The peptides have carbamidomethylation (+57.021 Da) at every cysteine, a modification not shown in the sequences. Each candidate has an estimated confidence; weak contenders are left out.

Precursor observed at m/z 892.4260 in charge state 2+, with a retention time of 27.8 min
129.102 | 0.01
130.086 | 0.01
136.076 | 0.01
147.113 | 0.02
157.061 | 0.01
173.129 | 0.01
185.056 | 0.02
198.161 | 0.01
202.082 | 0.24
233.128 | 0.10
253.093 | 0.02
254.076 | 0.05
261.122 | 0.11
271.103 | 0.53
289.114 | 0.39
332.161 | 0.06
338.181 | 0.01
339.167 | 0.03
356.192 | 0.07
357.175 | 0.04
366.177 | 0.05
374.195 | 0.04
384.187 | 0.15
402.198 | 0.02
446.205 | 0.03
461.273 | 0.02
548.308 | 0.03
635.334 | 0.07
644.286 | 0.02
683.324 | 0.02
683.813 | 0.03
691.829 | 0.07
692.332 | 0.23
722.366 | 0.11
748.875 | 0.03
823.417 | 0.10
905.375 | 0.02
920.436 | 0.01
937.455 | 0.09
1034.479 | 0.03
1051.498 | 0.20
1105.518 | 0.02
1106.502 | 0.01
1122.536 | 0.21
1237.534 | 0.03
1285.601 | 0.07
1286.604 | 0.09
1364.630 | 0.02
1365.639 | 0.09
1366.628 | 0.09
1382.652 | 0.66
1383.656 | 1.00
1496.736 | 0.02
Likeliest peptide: SNSLPYANNTSSSSGGIK
Confidence: confident
Modified residues: none
Molecular formula: C73H118N22O30
Monoisotopic mass: 1782.8384 Da
Precursor mass error: -0.5 ppm
Share of listed intensity explained: 81%
Bonds covered: 13 of 17
Protein: Acid phosphatase-like protein (SMACR_00998, A0A8S8ZP76)
Protein positions: 51-68
Neutral mass: 1782.837 Da
Annotation:
147.113: y1+
461.273: y5+
548.308: y6+
635.334: y7+
722.366: y8+
823.417: y9+
937.455: y10+
1051.498: y11+
1122.536: y12+
1285.601: y13+
1382.652: y14+
691.829: y14++
202.082: b2+
289.114: b3+
402.198: b4+
129.102: y1-H2O+
130.086: y1-NH3+
920.436: y10-NH3+
1034.479: y11-NH3+
1105.518: y12-NH3+
1364.630: y14-H2O+
185.056: b2-NH3+
271.103: b3-H2O+
384.187: b4-H2O+
261.122: a3+
332.161: internal-PYA
446.205: internal-PYAN
136.076: Imm-Y
1286.604: y13+ iso1
1383.656: y14+ iso1

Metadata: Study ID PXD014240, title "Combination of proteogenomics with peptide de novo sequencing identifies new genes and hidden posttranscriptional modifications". The sample comes from Sordaria macrospora. Conditions of this sample: strain: R19027 (wild type); genotype: wild type; genome: PRJNA391581; material: mycelium; time: 7 days; medium: BMM liquid medium; method: trypsin digestion, pH 8. The protease used was trypsin.